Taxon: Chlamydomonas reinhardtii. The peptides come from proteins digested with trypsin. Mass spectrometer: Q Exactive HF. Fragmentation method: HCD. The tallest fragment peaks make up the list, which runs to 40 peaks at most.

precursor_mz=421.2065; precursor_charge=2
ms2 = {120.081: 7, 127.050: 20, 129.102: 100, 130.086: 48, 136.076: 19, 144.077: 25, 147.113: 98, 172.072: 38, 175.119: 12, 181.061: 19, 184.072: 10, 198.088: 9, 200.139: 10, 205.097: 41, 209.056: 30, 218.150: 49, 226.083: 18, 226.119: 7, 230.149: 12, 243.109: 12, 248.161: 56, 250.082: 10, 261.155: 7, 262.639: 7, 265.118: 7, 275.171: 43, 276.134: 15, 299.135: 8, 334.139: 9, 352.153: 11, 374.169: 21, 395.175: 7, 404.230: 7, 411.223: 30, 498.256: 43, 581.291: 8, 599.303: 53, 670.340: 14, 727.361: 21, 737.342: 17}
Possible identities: {"NGATSYTK": 0.99}
Modifications: none | Monoisotopic mass: 840.3977 Da | Precursor mass error: +0.8 ppm | Explained intensity: 63%
What each peak is:
129.102 → y1-H2O
130.086 → y1-NH3
136.076 → imm(Y)
144.077 → a2
147.113 → y1
172.072 → b2
226.083 → b3-NH3
230.149 → y2-H2O
243.109 → b3
248.161 → y2
265.118 → internal-YT
334.139 → internal-TSY-H2O
352.153 → internal-TSY
411.223 → y3
498.256 → y4
581.291 → y5-H2O
599.303 → y5
670.340 → y6
727.361 → y7